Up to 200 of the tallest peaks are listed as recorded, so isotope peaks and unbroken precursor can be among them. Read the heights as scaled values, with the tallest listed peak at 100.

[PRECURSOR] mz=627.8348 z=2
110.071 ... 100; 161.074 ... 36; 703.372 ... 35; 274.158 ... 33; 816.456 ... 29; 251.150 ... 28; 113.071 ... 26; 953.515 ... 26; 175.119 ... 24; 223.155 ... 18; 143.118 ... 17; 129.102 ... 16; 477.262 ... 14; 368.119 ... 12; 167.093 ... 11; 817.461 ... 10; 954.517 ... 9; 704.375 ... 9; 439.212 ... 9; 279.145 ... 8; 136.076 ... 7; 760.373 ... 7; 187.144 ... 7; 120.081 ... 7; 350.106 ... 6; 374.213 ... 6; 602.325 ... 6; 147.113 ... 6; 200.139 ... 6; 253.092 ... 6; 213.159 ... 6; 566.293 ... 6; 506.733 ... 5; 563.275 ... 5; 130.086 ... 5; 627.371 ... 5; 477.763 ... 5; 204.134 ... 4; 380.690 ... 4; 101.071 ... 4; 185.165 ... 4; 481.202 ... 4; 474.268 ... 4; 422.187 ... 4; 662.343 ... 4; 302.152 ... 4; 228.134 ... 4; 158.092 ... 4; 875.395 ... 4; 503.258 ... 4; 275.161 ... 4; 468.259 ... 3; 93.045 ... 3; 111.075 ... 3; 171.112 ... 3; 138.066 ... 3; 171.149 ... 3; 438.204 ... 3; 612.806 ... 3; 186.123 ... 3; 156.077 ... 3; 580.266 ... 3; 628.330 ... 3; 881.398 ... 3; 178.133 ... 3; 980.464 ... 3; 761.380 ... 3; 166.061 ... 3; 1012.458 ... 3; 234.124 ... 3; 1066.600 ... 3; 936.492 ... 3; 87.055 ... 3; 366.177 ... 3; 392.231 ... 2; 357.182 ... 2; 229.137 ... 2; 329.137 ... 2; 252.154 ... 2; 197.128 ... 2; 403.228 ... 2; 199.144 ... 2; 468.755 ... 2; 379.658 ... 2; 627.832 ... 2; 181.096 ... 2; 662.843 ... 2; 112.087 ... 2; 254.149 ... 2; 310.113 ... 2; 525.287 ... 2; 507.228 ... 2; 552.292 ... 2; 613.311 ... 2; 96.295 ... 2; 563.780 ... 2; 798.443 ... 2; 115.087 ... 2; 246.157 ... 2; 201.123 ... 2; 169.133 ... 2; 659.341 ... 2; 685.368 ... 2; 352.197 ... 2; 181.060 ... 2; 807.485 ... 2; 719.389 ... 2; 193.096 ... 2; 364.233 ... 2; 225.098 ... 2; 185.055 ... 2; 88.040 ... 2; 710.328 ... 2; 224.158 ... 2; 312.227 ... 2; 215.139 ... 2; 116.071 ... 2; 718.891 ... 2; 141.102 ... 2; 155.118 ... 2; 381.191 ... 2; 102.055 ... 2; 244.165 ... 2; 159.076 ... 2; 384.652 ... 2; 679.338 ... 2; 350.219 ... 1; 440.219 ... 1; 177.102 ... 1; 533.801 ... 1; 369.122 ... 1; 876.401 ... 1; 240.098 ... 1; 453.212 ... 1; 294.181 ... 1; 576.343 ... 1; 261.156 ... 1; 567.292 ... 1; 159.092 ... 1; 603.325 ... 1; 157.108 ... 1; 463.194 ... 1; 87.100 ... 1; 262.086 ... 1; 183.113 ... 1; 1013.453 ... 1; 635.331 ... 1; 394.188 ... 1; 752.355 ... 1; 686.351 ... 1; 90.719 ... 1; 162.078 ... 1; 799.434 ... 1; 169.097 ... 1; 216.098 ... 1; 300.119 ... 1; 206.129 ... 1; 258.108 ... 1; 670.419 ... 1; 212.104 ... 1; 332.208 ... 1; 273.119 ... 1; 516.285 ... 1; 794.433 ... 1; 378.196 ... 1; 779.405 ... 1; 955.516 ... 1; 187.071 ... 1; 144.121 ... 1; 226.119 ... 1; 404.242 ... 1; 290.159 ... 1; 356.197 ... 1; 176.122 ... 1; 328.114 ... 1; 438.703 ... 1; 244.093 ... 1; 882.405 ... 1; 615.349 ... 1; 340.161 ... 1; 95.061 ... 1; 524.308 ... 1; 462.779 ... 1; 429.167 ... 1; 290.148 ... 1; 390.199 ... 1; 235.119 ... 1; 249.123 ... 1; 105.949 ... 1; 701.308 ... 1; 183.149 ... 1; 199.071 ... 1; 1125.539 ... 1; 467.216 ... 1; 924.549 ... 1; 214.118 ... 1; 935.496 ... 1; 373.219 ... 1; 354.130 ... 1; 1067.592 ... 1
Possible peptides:
1. [Carbamidomethyl]-MLHLTVEQAR, probability 0.85
Chemical formula: C53H91N17O16S
Theoretical neutral mass: 1253.6550 Da
Share of listed intensity explained: 55%
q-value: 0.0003
Stretches of unproven order: none
Fragment matches: 101.071 -> immonium Q; 102.055 -> immonium E; 110.071 -> immonium H; 111.075 -> immonium H iso1; 112.087 -> immonium R-NH3; 157.108 -> y1-H2O; 158.092 -> y1-NH3; 161.074 -> a1; 162.078 -> a1 iso1; 175.119 -> y1; 176.122 -> y1 iso1; 183.113 -> internal-TV-H2O; 187.144 -> internal-LT-CO; 197.128 -> internal-LT-H2O; 201.123 -> internal-TV; 215.139 -> internal-LT; 223.155 -> internal-LH-CO; 224.158 -> internal-LH-CO iso1; 240.098 -> internal-EQ-H2O; 246.157 -> y2; 251.150 -> internal-LH; 252.154 -> internal-LH iso1; 258.108 -> internal-EQ; 274.158 -> a2; 275.161 -> a2 iso1; 302.152 -> b2; 352.197 -> internal-HLT; 364.233 -> internal-LHL; 374.213 -> y3; 439.212 -> b3; 440.219 -> b3 iso1; 468.259 -> y8-H2O^2+; 477.262 -> y8^2+; 477.763 -> y8^2+ iso1; 503.258 -> y4; 525.287 -> y9-NH3^2+; 533.801 -> y9^2+; 552.292 -> b4; 602.325 -> y5; 603.325 -> y5 iso1; 627.832 -> prec^2+; 628.330 -> prec^2+ iso1; 635.331 -> b5-H2O; 685.368 -> y6-H2O; 686.351 -> y6-NH3; 703.372 -> y6; 704.375 -> y6 iso1; 798.443 -> y7-H2O; 799.434 -> y7-NH3; 816.456 -> y7; 817.461 -> y7 iso1; 935.496 -> y8-H2O; 936.492 -> y8-NH3; 953.515 -> y8; 954.517 -> y8 iso1; 955.516 -> y8 iso2; 1066.600 -> y9

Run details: The analysed material came from Escherichia coli. Protein cleavage by trypsin. Tandem mass spectra were obtained on Q Exactive by means of HCD fragmentation.